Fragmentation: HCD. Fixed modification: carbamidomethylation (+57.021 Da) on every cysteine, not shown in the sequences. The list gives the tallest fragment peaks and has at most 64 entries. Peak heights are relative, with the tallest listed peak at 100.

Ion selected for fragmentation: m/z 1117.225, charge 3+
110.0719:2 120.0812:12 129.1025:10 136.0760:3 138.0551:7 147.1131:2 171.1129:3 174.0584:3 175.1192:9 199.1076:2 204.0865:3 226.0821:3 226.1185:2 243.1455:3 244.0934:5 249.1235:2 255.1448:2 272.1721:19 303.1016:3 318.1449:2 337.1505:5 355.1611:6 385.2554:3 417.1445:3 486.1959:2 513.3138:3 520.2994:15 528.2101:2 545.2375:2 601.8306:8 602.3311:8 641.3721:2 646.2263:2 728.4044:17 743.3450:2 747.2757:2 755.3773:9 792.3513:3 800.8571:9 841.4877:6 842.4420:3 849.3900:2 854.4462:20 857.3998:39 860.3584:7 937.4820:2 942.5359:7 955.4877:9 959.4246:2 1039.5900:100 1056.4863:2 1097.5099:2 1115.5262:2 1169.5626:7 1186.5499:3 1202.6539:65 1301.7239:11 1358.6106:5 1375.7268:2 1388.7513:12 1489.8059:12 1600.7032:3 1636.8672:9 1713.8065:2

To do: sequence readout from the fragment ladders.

Precursor m/z 1117.225 at 3+ works out to 3348.653 Da neutral mass.

y ions, from the C-terminus, starting at water plus a proton (19.018):
y1 175.1192: +156.1014 = R
y2 272.1721: +97.0529 = P
y3 385.2554: +113.0833 = L/I
y4 513.3138: +128.0584 = Q
y5 641.3721: +128.0583 = Q
y6 728.4044: +87.0323 = S
y7 841.4877: +113.0833 = L/I
y8 942.5359: +101.0482 = T
y9 1039.5900: +97.0541 = P
y10 1202.6539: +163.0639 = Y
y11 1301.7239: +99.0700 = V
y12 1388.7513: +87.0274 = S
y13 1489.8059: +101.0546 = T
y14 1636.8672: +147.0613 = F
MH+ - last y ion: 1712.79 = a gap (residues unknown)

b ions, from the N-terminus, starting at a proton (1.007):
b1 174.0584: +173.0511 = M with the terminal +42.01
b2 303.1016: +129.0432 = E
b3 417.1445: +114.0429 = N
b4 545.2375: +128.0930 = K
b6 755.3773: +210.1398 = tentatively L/I + P, order unknown
b7 854.4462: +99.0689 = V
b8 955.4877: +101.0415 = T
b9 1115.5262: +160.0385 = C(+57.02)
b10 1186.5499: +71.0237 = A
b12 1358.6106: +172.0607 = tentatively D + G, order unknown
b14 1600.7032: +242.0926 = tentatively N + Q, order unknown
b15 1713.8065: +113.1033 = L/I

These singly charged ions give only part of the sequence: (+42.01)-MENK[210.1398]VTCA[172.0607][242.0926]LFTSVYPTLSQQLPR. Any L could be I.

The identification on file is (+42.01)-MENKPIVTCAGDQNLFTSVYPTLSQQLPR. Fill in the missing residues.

210.1398 = PI (calculated 210.137)
172.0607 = GD (calculated 172.048)
242.0926 = QN (calculated 242.102)
Calculated mass 3348.648 Da; observed 3348.653 Da.

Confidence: high
Marked peaks: 1039.5900 -> y9; 1202.6539 -> y10; 857.3998 -> b15++; 854.4462 -> b7; 272.1721 -> y2; 728.4044 -> y6; 520.2994 -> y9++; 1489.8059 -> y13; 1388.7513 -> y12; 120.0812 -> imm F; 1301.7239 -> y11; 955.4877 -> b8; 175.1192 -> y1; 755.3773 -> b6; 1636.8672 -> y14; 800.8571 -> b14++; 602.3311 -> y10++ M+1; 601.8306 -> y10++; 942.5359 -> y8; 841.4877 -> y7; 1358.6106 -> b12; 244.0934 -> int(EN); 136.0760 -> imm Y; 513.3138 -> y4; 385.2554 -> y3; 792.3513 -> b14-NH3++; 174.0584 -> b1; 243.1455 -> int(NK); 1600.7032 -> b14; 226.0821 -> int(EN-H2O); 303.1016 -> b2; 417.1445 -> b3; 171.1129 -> int(PT-CO); 1186.5499 -> b10; 255.1448 -> y2-NH3; 545.2375 -> b4; 641.3721 -> y5; 1713.8065 -> b15; 249.1235 -> int(FT); 199.1076 -> int(PT); 528.2101 -> b4-NH3; 1097.5099 -> b9-H2O; 1115.5262 -> b9; 937.4820 -> b8-H2O